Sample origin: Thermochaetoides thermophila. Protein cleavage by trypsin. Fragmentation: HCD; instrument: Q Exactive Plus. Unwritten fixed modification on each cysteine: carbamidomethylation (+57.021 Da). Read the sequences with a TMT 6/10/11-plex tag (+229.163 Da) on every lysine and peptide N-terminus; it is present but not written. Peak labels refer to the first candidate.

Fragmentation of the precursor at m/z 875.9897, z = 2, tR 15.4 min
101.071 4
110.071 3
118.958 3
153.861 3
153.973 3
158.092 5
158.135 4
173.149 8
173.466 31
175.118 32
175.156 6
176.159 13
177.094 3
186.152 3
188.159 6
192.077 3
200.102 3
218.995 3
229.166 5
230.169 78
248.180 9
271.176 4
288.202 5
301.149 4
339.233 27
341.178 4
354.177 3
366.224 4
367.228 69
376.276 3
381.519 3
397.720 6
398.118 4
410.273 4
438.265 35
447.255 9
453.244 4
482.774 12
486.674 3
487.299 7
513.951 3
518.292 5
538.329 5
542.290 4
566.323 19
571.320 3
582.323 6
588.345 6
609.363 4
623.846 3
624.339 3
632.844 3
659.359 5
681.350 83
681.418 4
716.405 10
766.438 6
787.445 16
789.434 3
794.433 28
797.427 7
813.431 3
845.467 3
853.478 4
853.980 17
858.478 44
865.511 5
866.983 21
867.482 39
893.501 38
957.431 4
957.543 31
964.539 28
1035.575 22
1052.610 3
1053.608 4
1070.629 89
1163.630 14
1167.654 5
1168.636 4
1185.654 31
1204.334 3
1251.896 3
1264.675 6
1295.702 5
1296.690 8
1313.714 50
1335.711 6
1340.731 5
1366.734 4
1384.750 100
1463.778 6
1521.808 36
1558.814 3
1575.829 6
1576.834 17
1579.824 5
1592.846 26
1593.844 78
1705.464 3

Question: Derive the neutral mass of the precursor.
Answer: From (m/z − 1.00728) × 2 we get 1749.965 Da.

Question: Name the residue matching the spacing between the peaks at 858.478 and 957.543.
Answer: The gap comes to 99.065. The residue that fits is valine (V), residue mass 99.068.

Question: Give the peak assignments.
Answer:
| m/z | ion |
|---|---|
| 175.12 | y1 |
| 288.20 | y2 |
| 487.30 | y4 |
| 588.35 | y5 |
| 716.41 | y6 |
| 787.45 | y7 |
| 858.48 | y8 |
| 957.54 | y9 |
| 1070.63 | y10 |
| 1185.65 | y11 |
| 1313.71 | y12 |
| 1384.75 | y13 |
| 367.23 | b1 |
| 438.27 | b2 |
| 566.32 | b3 |
| 681.35 | b4 |
| 794.43 | b5 |
| 893.50 | b6 |
| 964.54 | b7 |
| 482.77 | b7 2+ |
| 1035.58 | b8 |
| 518.29 | b8 2+ |
| 1163.63 | b9 |
| 582.32 | b9 2+ |
| 1264.68 | b10 |
| 632.84 | b10 2+ |
| 1335.71 | b11 |
| 1463.78 | b12 |
| 158.09 | y1-NH3 |
| 271.18 | y2-NH3 |
| 571.32 | y5-NH3 |
| 1052.61 | y10-H2O |
| 1053.61 | y10-NH3 |
| 1167.65 | y11-H2O |
| 1168.64 | y11-NH3 |
| 1295.70 | y12-H2O |
| 1296.69 | y12-NH3 |
| 1366.73 | y13-H2O |
| 659.36 | b11-H2O 2+ |
| 339.23 | a1 |
| 410.27 | a2 |
| 538.33 | a3 |
| 766.44 | a5 |
| 865.51 | a6 |
| 866.98 | precursor-H2O 2+ |
| 867.48 | precursor-NH3 2+ |
| 200.10 | int AQ |
| 301.15 | int AQT |
| 101.07 | imm Q |
| 110.07 | imm H |
| 230.17 | intact tag |

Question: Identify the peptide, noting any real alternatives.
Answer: HAQDLVAAQTAQLR
Reliability: 0.99
Competing matches: none close

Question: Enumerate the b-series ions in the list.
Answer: b1, b2, b3, b4, b5, b6, b7, b8, b9, b10, b11 and b12.

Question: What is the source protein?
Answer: Reticulon-like protein (CTHT_0038600, G0S8M4, Chaetomium thermophilum), residues 260 to 273.

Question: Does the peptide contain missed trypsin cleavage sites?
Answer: None present.